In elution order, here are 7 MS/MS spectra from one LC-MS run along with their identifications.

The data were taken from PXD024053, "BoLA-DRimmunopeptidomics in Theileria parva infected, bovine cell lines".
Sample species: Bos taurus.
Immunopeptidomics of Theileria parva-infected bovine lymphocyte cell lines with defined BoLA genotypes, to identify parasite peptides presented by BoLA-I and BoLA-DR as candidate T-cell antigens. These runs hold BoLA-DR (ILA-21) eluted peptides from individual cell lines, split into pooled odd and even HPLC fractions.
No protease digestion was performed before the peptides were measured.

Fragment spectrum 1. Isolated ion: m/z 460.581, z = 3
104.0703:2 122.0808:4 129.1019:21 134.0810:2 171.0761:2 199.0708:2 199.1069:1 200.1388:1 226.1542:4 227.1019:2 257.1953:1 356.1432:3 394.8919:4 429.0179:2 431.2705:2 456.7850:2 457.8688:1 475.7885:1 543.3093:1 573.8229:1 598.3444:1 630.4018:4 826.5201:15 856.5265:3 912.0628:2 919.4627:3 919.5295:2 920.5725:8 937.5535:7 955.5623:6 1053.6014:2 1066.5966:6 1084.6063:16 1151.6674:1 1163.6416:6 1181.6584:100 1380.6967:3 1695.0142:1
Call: (pyro)-QSPEEPVAKKRQ
ID confidence: very high
Fragment annotation:
104.0703 2 n/a
122.0808 4 n/a
129.1019 21 n/a
134.0810 2 n/a
171.0761 2 a2
199.0708 2 b2
199.1069 1 PE-CO internal
200.1388 1 AK internal
226.1542 4 n/a
227.1019 2 PE internal
257.1953 1 KK internal
356.1432 3 PEE internal
394.8919 4 n/a
429.0179 2 n/a
431.2705 2 y3
456.7850 2 n/a
457.8688 1 n/a
475.7885 1 n/a
543.3093 1 n/a
573.8229 1 n/a
598.3444 1 n/a
630.4018 4 y5
826.5201 15 y7
856.5265 3 n/a
912.0628 2 n/a
919.4627 3 n/a
919.5295 2 n/a
920.5725 8 n/a
937.5535 7 y8-H2O
955.5623 6 y8
1053.6014 2 n/a
1066.5966 6 y9-H2O
1084.6063 16 y9
1151.6674 1 n/a
1163.6416 6 y10-H2O
1181.6584 100 y10
1380.6967 3 n/a
1695.0142 1 n/a

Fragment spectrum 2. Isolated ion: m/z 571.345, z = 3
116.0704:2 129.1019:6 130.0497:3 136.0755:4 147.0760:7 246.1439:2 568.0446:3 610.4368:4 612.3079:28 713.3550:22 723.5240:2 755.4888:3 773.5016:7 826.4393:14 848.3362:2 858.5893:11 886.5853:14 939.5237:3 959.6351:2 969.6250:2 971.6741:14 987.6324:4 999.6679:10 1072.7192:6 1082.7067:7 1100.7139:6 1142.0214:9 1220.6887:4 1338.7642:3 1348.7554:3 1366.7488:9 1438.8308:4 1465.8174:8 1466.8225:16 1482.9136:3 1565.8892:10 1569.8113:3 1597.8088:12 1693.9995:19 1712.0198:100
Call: LVRLKYLLTPREPN
ID confidence: high
Fragment annotation:
116.0704 2 n/a
129.1019 6 n/a
130.0497 3 n/a
136.0755 4 Imm-Y
147.0760 7 n/a
246.1439 2 n/a
568.0446 3 n/a
610.4368 4 b5
612.3079 28 y5
713.3550 22 y6
723.5240 2 n/a
755.4888 3 b6-H2O
773.5016 7 b6
826.4393 14 y7
848.3362 2 n/a
858.5893 11 a7
886.5853 14 b7
939.5237 3 y8
959.6351 2 n/a
969.6250 2 n/a
971.6741 14 a8
987.6324 4 n/a
999.6679 10 b8
1072.7192 6 a9
1082.7067 7 b9-H2O
1100.7139 6 b9
1142.0214 9 n/a
1220.6887 4 n/a
1338.7642 3 n/a
1348.7554 3 n/a
1366.7488 9 n/a
1438.8308 4 n/a
1465.8174 8 n/a
1466.8225 16 n/a
1482.9136 3 b12
1565.8892 10 n/a
1569.8113 3 n/a
1597.8088 12 n/a
1693.9995 19 n/a
1712.0198 100 precursor

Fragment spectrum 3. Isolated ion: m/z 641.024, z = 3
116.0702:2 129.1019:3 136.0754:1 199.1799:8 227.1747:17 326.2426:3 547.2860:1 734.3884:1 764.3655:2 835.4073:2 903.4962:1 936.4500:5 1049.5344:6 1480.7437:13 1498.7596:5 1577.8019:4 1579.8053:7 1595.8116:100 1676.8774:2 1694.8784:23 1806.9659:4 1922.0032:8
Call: LLVPGTYKITASARGYNP
ID confidence: high
Fragment annotation:
116.0702 2 y1
129.1019 3 n/a
136.0754 1 Imm-Y
199.1799 8 a2
227.1747 17 b2
326.2426 3 b3
547.2860 1 PGTYK internal
734.3884 1 n/a
764.3655 2 y7
835.4073 2 y8
903.4962 1 b17++
936.4500 5 y9
1049.5344 6 y10
1480.7437 13 y14-H2O
1498.7596 5 y14
1577.8019 4 y15-H2O
1579.8053 7 n/a
1595.8116 100 y15
1676.8774 2 y16-H2O
1694.8784 23 y16
1806.9659 4 n/a
1922.0032 8 n/a

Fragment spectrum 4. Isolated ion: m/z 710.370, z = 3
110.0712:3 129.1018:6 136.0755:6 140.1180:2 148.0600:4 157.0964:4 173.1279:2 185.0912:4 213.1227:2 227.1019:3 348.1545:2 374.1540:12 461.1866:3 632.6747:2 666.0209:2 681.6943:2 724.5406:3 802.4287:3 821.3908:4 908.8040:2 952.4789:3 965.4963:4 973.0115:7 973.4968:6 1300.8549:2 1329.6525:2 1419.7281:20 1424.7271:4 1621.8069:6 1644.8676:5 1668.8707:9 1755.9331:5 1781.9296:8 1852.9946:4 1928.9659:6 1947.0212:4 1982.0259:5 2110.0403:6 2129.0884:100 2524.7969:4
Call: SPYINGRYYSKIIISPEE
ID confidence: high
Fragment annotation:
110.0712 3 n/a
129.1018 6 n/a
136.0755 6 Imm-Y
140.1180 2 n/a
148.0600 4 y1
157.0964 4 a2
173.1279 2 n/a
185.0912 4 b2
213.1227 2 n/a
227.1019 3 n/a
348.1545 2 b3
374.1540 12 y3
461.1866 3 y4
632.6747 2 n/a
666.0209 2 n/a
681.6943 2 n/a
724.5406 3 n/a
802.4287 3 n/a
821.3908 4 n/a
908.8040 2 n/a
952.4789 3 n/a
965.4963 4 n/a
973.0115 7 y16++
973.4968 6 n/a
1300.8549 2 n/a
1329.6525 2 b11
1419.7281 20 n/a
1424.7271 4 b12-H2O
1621.8069 6 n/a
1644.8676 5 n/a
1668.8707 9 n/a
1755.9331 5 b15
1781.9296 8 y15
1852.9946 4 b16
1928.9659 6 n/a
1947.0212 4 n/a
1982.0259 5 b17
2110.0403 6 n/a
2129.0884 100 precursor
2524.7969 4 n/a

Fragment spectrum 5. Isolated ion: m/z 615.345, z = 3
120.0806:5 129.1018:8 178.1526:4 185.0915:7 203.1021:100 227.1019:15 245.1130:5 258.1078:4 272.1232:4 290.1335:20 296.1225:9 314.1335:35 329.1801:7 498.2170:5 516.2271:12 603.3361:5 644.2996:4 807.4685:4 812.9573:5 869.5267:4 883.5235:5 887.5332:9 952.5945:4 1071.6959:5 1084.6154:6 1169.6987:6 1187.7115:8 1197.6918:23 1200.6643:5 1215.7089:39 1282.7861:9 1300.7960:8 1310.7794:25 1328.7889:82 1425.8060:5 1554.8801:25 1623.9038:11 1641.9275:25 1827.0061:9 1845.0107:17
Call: EQKKLFISAGLLPESPS
ID confidence: high
Fragment annotation:
120.0806 5 Imm-F
129.1018 8 n/a
178.1526 4 n/a
185.0915 7 y2-H2O
203.1021 100 y2
227.1019 15 PE internal
245.1130 5 n/a
258.1078 4 b2
272.1232 4 y3-H2O
290.1335 20 y3
296.1225 9 PES-H2O internal
314.1335 35 PES internal
329.1801 7 ISAG internal
498.2170 5 y5-H2O
516.2271 12 y5
603.3361 5 n/a
644.2996 4 n/a
807.4685 4 n/a
812.9573 5 b15-NH3++
869.5267 4 b7-H2O
883.5235 5 n/a
887.5332 9 b7
952.5945 4 n/a
1071.6959 5 n/a
1084.6154 6 b10-H2O
1169.6987 6 n/a
1187.7115 8 a11
1197.6918 23 b11-H2O
1200.6643 5 n/a
1215.7089 39 b11
1282.7861 9 n/a
1300.7960 8 a12
1310.7794 25 b12-H2O
1328.7889 82 b12
1425.8060 5 n/a
1554.8801 25 b14
1623.9038 11 b15-H2O
1641.9275 25 b15
1827.0061 9 n/a
1845.0107 17 n/a

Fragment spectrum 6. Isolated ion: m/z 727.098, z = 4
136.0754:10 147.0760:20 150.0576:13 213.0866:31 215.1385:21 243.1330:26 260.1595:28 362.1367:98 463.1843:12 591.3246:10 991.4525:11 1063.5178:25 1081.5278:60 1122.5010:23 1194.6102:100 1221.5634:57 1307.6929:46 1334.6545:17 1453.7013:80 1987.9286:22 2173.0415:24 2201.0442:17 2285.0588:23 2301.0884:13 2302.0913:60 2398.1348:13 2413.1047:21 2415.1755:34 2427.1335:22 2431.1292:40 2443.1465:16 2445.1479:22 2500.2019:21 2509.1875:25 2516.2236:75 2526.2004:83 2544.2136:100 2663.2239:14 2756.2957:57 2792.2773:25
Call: IEEDEDAYKKQFSQYIKNNVTPDM
ID confidence: high
Fragment annotation:
136.0754 10 Imm-Y
147.0760 20 n/a
150.0576 13 y1
213.0866 31 PD internal
215.1385 21 a2
243.1330 26 b2
260.1595 28 n/a
362.1367 98 y3
463.1843 12 y4
591.3246 10 n/a
991.4525 11 n/a
1063.5178 25 n/a
1081.5278 60 n/a
1122.5010 23 n/a
1194.6102 100 n/a
1221.5634 57 b10
1307.6929 46 n/a
1334.6545 17 n/a
1453.7013 80 n/a
1987.9286 22 b16
2173.0415 24 n/a
2201.0442 17 n/a
2285.0588 23 n/a
2301.0884 13 n/a
2302.0913 60 n/a
2398.1348 13 n/a
2413.1047 21 n/a
2415.1755 34 n/a
2427.1335 22 n/a
2431.1292 40 n/a
2443.1465 16 n/a
2445.1479 22 n/a
2500.2019 21 n/a
2509.1875 25 n/a
2516.2236 75 a21
2526.2004 83 b21-H2O
2544.2136 100 b21
2663.2239 14 y22
2756.2957 57 b23
2792.2773 25 y23

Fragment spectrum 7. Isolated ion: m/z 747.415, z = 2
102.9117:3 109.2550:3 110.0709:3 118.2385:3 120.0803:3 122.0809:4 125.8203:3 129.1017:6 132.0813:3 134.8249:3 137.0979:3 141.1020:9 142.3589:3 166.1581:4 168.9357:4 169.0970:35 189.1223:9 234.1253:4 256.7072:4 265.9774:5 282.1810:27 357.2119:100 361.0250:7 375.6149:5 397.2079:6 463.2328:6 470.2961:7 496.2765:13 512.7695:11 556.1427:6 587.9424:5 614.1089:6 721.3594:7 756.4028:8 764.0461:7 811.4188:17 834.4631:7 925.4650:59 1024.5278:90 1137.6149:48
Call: VPAEVVSENVIPALG
ID confidence: very high
Fragment annotation:
102.9117 3 n/a
109.2550 3 n/a
110.0709 3 n/a
118.2385 3 n/a
120.0803 3 n/a
122.0809 4 n/a
125.8203 3 n/a
129.1017 6 n/a
132.0813 3 n/a
134.8249 3 n/a
137.0979 3 n/a
141.1020 9 PA-CO internal
142.3589 3 n/a
166.1581 4 n/a
168.9357 4 n/a
169.0970 35 PA internal
189.1223 9 y2
234.1253 4 n/a
256.7072 4 n/a
265.9774 5 n/a
282.1810 27 IPA internal
357.2119 100 y4
361.0250 7 n/a
375.6149 5 n/a
397.2079 6 b4
463.2328 6 n/a
470.2961 7 y5
496.2765 13 b5
512.7695 11 n/a
556.1427 6 n/a
587.9424 5 n/a
614.1089 6 n/a
721.3594 7 n/a
756.4028 8 n/a
764.0461 7 n/a
811.4188 17 b8
834.4631 7 n/a
925.4650 59 b9
1024.5278 90 b10
1137.6149 48 b11